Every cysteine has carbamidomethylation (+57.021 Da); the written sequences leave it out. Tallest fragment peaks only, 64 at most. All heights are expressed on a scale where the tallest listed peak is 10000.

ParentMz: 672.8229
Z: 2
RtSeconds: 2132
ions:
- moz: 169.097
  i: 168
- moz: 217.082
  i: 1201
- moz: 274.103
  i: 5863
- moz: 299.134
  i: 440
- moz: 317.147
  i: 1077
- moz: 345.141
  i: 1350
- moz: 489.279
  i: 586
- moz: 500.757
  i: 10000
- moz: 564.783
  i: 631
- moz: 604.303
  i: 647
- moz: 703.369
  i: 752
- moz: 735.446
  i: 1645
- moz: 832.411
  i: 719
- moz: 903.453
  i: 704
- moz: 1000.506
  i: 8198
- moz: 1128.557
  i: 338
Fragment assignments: 489.279 is y4+ | 604.303 is y5+ | 703.369 is y6+ | 832.411 is y7+ | 903.453 is y8+ | 1000.506 is y9+ | 500.757 is y9++ | 1128.557 is y11+ | 564.783 is y11++ | 217.082 is b2+ | 274.103 is b3+ | 345.141 is b4+ | 317.147 is a4+ | 169.097 is internal AP
Rank 1: TDGAPAEVDEKGR
Posterior probability: 99%
Precursor mass error: -0.4 ppm
Backbone bonds with an ion: 8 of 12
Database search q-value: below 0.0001
Protein's organism: Pseudomonas putida
Observed mass: 1343.631 Da
Residues the ladder does not order: T1-D2, E10-R13

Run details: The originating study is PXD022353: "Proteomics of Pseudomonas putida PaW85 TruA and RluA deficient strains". The sample comes from Pseudomonas putida KT2440. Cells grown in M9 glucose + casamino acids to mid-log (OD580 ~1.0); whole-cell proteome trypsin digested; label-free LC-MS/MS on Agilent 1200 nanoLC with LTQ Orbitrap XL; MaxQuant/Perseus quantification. The sample: strain: PaW85 (KT2440 isogenic); material: whole cells; genotype: wild type; medium: M9 glucose + casamino acids; time: mid-log phase. Enzymatic digestion was performed using trypsin. Acquisition instrument: LTQ Orbitrap XL.